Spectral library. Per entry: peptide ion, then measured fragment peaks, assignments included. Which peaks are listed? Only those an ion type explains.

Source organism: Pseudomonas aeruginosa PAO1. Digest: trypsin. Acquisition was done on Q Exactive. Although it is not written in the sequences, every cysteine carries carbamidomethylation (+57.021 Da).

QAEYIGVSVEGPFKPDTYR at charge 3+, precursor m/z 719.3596
[155.081 32] "int GP" / [158.091 9] "y1-NH3" / [159.112 10] "int VS-CO" / [169.096 14] "int VS-H2O" / [171.112 10] "int IG" / [172.107 36] "a2" / [175.119 49] "y1" / [182.092 20] "b2-H2O" /
[183.077 12] "b2-NH3" / [187.107 13] "int VS" / [200.103 16] "b2" / [226.116 9] "int GVS-H2O" / [244.128 15] "int GVS" / [265.118 11] "int TY" / [293.113 34] "int EY" / [312.117 17] "b3-NH3" /
[329.146 12] "b3" / [439.230 49] "y3" / [475.187 18] "b4-NH3" / [540.775 40] "y9^2+" / [605.300 13] "b5" / [651.309 97] "y5" / [698.344 17] "y12^2+" / [713.354 19] "prec-H2O^3+" /
[776.390 100] "y14^2+" / [832.934 17] "y15^2+" / [978.979 16] "y17^2+" / [1023.517 67] "y8" / [1080.547 80] "y9" / [1209.587 47] "y10" / [1395.672 14] "y12"
Probability correct: 0.99

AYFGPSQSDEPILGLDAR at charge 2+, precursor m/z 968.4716
[175.118 8] "y1" / [207.113 37] "a2" / [235.105 14] "b2" / [246.155 80] "y2" / [531.287 56] "y5" / [644.372 46] "y6" / [854.511 100] "y8" / [983.545 23] "y9" /
[1098.577 50] "y10" / [1185.614 73] "y11"
Probability correct: 0.99

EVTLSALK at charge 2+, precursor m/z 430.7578
[201.123 72] "a2" / [211.107 15] "b2-H2O" / [229.117 6] "b2" / [260.196 32] "y2" / [302.171 4] "a3" / [307.697 4] "y6-H2O^2+" / [312.154 22] "b3-H2O" / [331.233 24] "y3" /
[373.209 9] "int TLSA" / [418.265 100] "y4" / [531.350 33] "y5" / [632.395 59] "y6"
Probability correct: 0.98

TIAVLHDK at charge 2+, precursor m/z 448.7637
[157.133 2] "int IA-CO" / [171.112 2] "int AV" / [185.128 1] "int IA" / [187.144 100] "a2" / [215.139 15] "b2" / [223.155 3] "int LH-CO" / [251.150 6] "int LH" / [253.093 12] "int HD" /
[262.139 7] "y2" / [284.196 1] "int IAV" / [286.176 4] "b3" / [350.218 2] "int VLH" / [366.177 6] "int LHD" / [381.186 4] "y3-H2O" / [399.198 24] "y3" / [421.256 7] "int AVLH" /
[465.246 1] "int VLHD" / [512.282 14] "y4" / [611.350 8] "y5" / [664.378 2] "y6-H2O" / [682.387 41] "y6" / [795.475 1] "y7"
Probability correct: 0.99